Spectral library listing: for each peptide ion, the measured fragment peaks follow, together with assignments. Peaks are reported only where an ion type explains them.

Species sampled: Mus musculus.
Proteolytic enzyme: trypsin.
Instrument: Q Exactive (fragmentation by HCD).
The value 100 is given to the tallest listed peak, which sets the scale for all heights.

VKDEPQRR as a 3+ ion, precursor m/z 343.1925
<129.114, 3> [R immonium]
<158.092, 6> [y1-NH3+]
<175.119, 68> [y1+]
<209.093, 8> [EP-H2O internal]
<217.082, 18> [DE-CO internal]
<226.119, 12> [PQ internal]
<227.102, 2> [EP internal]
<244.129, 2> [KD internal]
<245.077, 4> [DE internal]
<270.156, 24> [y4-NH3++]
<278.669, 100> [y4++]
<314.195, 8> [y2-NH3+]
<334.185, 45> [y5-H2O++]
<382.218, 8> [PQR internal]
<392.191, 10> [y6-NH3++]
<400.704, 69> [y6++]
<442.255, 9> [y3-NH3+]
<455.745, 2> [y7-H2O++]
<456.238, 17> [y7-NH3++]
<464.752, 68> [y7++]
<511.261, 5> [EPQR internal]
<539.306, 34> [y4-NH3+]
<556.332, 11> [y4+]
<668.348, 7> [y5-NH3+]
<783.376, 10> [y6-NH3+]
Match confidence: 99%

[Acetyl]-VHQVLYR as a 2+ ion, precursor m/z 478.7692
<136.076, 87> [Y immonium]
<158.092, 26> [y1-NH3+]
<175.119, 100> [y1+]
<279.145, 21> [b2+]
<321.155, 20> [y2-NH3+]
<407.200, 17> [b3+]
<408.229, 18> [y6++]
<451.271, 17> [y3+]
<550.335, 50> [y4+]
<661.371, 23> [y5-NH3+]
<678.394, 84> [y5+]
Match confidence: 99%

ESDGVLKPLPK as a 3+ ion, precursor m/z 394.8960
<129.102, 100> [y1-H2O+]
<130.087, 5> [y1-NH3+]
<147.113, 9> [y1+]
<199.071, 6> [b2-H2O+]
<226.155, 8> [y2-H2O+]
<244.165, 33> [y2+]
<314.098, 2> [b3-H2O+]
<339.239, 4> [y3-H2O+]
<371.120, 4> [b4-H2O+]
<454.303, 13> [y4+]
<582.396, 5> [y5+]
<695.485, 6> [y6+]
Match confidence: 99%

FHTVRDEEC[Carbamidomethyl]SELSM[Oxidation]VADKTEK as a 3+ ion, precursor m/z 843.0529
<129.103, 24> [y1-H2O+]
<130.086, 10> [y1-NH3+]
<147.113, 16> [y1+]
<235.075, 7> [SM[Oxidation] internal]
<257.139, 21> [a2+]
<276.156, 7> [y2+]
<285.134, 100> [b2+]
<359.190, 7> [y3-H2O+]
<377.203, 21> [y3+]
<386.180, 10> [b3+]
<505.297, 36> [y4+]
<507.734, 9> [b8++]
<587.749, 16> [b9++]
<620.322, 17> [y5+]
<622.253, 18> [b10-H2O++]
<631.270, 11> [b10++]
<686.784, 35> [b11-H2O++]
<691.363, 40> [y6+]
<695.789, 30> [b11++]
<752.332, 14> [b12++]
<786.841, 14> [b13-H2O++]
<787.344, 15> [b13-NH3++]
<795.843, 7> [b13++]
<796.349, 8> [b13++ M+1]
<873.472, 17> [y8-CH4SO+]
<885.426, 10> [b7+]
<937.456, 11> [y8+]
<960.504, 43> [y9-CH4SO+]
<1014.467, 23> [b8+]
<1024.498, 29> [y9+]
<1073.591, 13> [y10-CH4SO+]
<1137.582, 12> [y10+]
<1362.565, 9> [a11+]
<1390.573, 37> [b11+]
<1503.645, 8> [b12+]
<1504.652, 9> [b12+ M+1]
Match confidence: 99%

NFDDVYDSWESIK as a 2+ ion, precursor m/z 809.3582
<120.081, 95> [F immonium]
<129.103, 25> [y1-H2O+]
<130.086, 8> [y1-NH3+]
<136.076, 42> [Y immonium]
<147.113, 15> [y1+]
<159.092, 10> [W immonium]
<201.124, 32> [SI internal]
<234.124, 100> [a2+]
<245.093, 11> [b2-NH3+]
<260.198, 14> [y2+]
<262.118, 15> [b2+]
<347.228, 31> [y3+]
<366.131, 9> [YDS internal]
<476.270, 13> [y4+]
<492.171, 8> [b4+]
<749.383, 27> [y6+]
<864.413, 34> [y7+]
<1027.472, 47> [y8+]
<1126.538, 7> [y9+]
<1356.592, 13> [y11+]
Match confidence: 99%